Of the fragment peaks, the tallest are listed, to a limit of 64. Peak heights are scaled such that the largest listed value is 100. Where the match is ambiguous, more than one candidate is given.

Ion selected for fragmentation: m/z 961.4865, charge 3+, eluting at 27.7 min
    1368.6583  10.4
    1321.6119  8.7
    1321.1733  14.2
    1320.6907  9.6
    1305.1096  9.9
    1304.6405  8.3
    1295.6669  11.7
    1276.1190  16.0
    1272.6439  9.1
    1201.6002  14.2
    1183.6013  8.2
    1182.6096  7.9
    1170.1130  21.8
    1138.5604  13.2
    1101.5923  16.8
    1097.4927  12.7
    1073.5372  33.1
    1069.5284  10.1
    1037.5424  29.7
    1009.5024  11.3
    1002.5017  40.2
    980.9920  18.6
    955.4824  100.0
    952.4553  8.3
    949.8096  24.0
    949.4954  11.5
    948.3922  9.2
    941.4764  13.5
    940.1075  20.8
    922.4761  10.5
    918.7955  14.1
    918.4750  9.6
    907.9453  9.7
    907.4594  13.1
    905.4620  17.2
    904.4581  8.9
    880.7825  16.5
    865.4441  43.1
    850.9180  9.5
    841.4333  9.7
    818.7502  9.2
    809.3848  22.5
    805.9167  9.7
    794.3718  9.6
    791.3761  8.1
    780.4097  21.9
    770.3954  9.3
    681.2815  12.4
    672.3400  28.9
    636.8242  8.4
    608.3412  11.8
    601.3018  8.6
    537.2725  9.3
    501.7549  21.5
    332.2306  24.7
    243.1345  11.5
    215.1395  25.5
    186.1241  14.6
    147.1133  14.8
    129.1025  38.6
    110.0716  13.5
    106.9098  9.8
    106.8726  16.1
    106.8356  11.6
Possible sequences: {"EIADDHKLFLIEDAAQAHGAEFEGKK": "99%"}
Chemical formula: C128H196N34O42 | Precursor mass error: +4.5 ppm | Matched intensity: 74% | Protein's organism: Methanococcus maripaludis | Measured neutral mass: 2881.438 Da | Stretches of unproven order: A3-D5, E12-D13, G19-E21, F22-E23
Ion assignments:
    1368.6583  10.4 <b25^2>
    1321.6119  8.7 <unknown>
    1321.1733  14.2 <unknown>
    1320.6907  9.6 <unknown>
    1305.1096  9.9 <unknown>
    1304.6405  8.3 <b24^2>
    1295.6669  11.7 <unknown>
    1276.1190  16.0 <b23^2>
    1272.6439  9.1 <y12>
    1201.6002  14.2 <y11>
    1183.6013  8.2 <y11-H2O>
    1182.6096  7.9 <b10>
    1170.1130  21.8 <y21^2>
    1138.5604  13.2 <unknown>
    1101.5923  16.8 <y20^2>
    1097.4927  12.7 <unknown>
    1073.5372  33.1 <y10>
    1069.5284  10.1 <b9>
    1037.5424  29.7 <y19^2>
    1009.5024  11.3 <b18^2>
    1002.5017  40.2 <y9>
    980.9920  18.6 <y18^2>
    955.4824  100.0 <p-H2O^3>
    952.4553  8.3 <unknown>
    949.8096  24.0 <unknown>
    949.4954  11.5 <unknown>
    948.3922  9.2 <unknown>
    941.4764  13.5 <unknown>
    940.1075  20.8 <unknown>
    922.4761  10.5 <b8>
    918.7955  14.1 <unknown>
    918.4750  9.6 <y25^3>
    907.9453  9.7 <unknown>
    907.4594  13.1 <y17^2>
    905.4620  17.2 <b16^2>
    904.4581  8.9 <b8-H2O>
    880.7825  16.5 <unknown>
    865.4441  43.1 <y8>
    850.9180  9.5 <y16^2>
    841.4333  9.7 <b15^2>
    818.7502  9.2 <unknown>
    809.3848  22.5 <b7>
    805.9167  9.7 <b14^2>
    794.3718  9.6 <y15^2>
    791.3761  8.1 <b7-H2O>
    780.4097  21.9 <unknown>
    770.3954  9.3 <b13^2>
    681.2815  12.4 <b6>
    672.3400  28.9 <y13^2>
    636.8242  8.4 <y12^2>
    608.3412  11.8 <y5>
    601.3018  8.6 <y11^2>
    537.2725  9.3 <y10^2>
    501.7549  21.5 <y9^2>
    332.2306  24.7 <y3>
    243.1345  11.5 <b2>
    215.1395  25.5 <a2>
    186.1241  14.6 <internal-GK>
    147.1133  14.8 <y1>
    129.1025  38.6 <y1-H2O>
    110.0716  13.5 <Imm-H>
    106.9098  9.8 <unknown>
    106.8726  16.1 <unknown>
    106.8356  11.6 <unknown>

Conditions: The study covers Nitratidesulfovibrio vulgaris str. Hildenborough and Methanococcus maripaludis S2. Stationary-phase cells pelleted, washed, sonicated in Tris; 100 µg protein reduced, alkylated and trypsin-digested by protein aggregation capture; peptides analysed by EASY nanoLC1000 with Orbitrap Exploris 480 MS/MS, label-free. The peptides come from proteins digested with trypsin. The instrument in this experiment was Orbitrap Exploris 480; ions were fragmented by HCD.